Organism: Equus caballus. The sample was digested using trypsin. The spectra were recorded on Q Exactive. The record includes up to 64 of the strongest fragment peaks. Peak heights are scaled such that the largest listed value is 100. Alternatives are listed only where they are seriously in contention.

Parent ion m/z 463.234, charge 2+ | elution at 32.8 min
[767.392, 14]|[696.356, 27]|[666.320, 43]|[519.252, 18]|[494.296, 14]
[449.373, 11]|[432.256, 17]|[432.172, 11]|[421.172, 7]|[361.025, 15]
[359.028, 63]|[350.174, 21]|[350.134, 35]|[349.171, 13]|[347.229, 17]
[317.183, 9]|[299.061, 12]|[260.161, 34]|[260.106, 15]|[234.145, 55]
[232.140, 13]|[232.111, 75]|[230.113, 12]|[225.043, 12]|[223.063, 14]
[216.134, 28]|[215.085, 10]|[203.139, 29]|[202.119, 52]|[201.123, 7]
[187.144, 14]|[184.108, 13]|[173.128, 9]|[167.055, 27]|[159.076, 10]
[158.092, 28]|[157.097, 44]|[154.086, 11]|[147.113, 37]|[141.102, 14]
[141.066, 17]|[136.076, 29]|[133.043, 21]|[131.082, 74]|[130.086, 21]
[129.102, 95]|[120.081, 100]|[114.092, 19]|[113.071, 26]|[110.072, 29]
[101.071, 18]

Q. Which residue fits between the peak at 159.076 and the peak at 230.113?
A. The observed gap, 71.037, agrees with the residue mass of alanine (A), 71.037.

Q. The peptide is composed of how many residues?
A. 8 residues in total.

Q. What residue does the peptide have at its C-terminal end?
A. Lysine, written K.

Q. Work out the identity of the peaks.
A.
immonium F: 120.08
y1-H2O: 129.10
y1-NH3: 130.09
a1: 131.08
y1: 147.11
b1: 159.08
a2: 202.12
y2-H2O: 216.13
b2: 230.11
y2: 234.15
y3: 347.23
internal SDF: 350.13
internal ASDF: 421.17
b4: 432.17
y4: 494.30
y6: 696.36
y7: 767.39

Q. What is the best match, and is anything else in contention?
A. (cam)-TASDFISK
ID confidence: 0.90
Also possible: none

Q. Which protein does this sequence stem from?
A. Gelsolin (GSN, Q28372), residues 310 to 317; the same sequence is also encoded elsewhere (other genes: 1).

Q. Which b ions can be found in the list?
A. b1, b2 and b4.